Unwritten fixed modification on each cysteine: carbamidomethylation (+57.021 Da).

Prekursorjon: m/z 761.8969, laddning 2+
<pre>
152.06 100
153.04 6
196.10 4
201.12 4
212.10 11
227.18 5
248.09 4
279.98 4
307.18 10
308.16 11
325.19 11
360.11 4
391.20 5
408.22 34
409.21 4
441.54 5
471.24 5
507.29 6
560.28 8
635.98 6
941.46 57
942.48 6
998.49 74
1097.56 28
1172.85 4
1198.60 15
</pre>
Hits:
1. NPLTVGPPAQTNDAK | fairly high
Mass error: +0.3 ppm; Cleavages seen: 5 of 14; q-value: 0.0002; Source protein: Nucleolar protein 6 (nol-6, Q95XY4); Protein's organism: Caenorhabditis elegans; Neutral mass: 1521.779 Da
Assigned peaks: {"201.12": "y2-NH3", "212.10": "b2", "307.18": "b3-H2O", "308.16": "b3-NH3", "325.19": "b3", "408.22": "b4-H2O", "409.21": "b4-NH3", "471.24": "y9^2", "507.29": "b5-H2O", "941.46": "y9", "998.49": "y10", "1097.56": "y11", "1198.60": "y12"}

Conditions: Sample origin: Caenorhabditis elegans. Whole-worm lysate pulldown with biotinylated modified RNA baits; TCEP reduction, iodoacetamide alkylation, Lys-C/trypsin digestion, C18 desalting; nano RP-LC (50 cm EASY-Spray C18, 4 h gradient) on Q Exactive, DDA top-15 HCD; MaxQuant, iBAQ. Recorded for this sample: material: whole worm lysate, RNA bait pulldown; time: gravid adult; medium: NGM plates with E. coli HB101. The protease here was trypsin. The mass spectrometer used for acquisition was Q Exactive. The peak lists were processed by MaxQuant, which moves fragments of known charge to their 1+ m/z.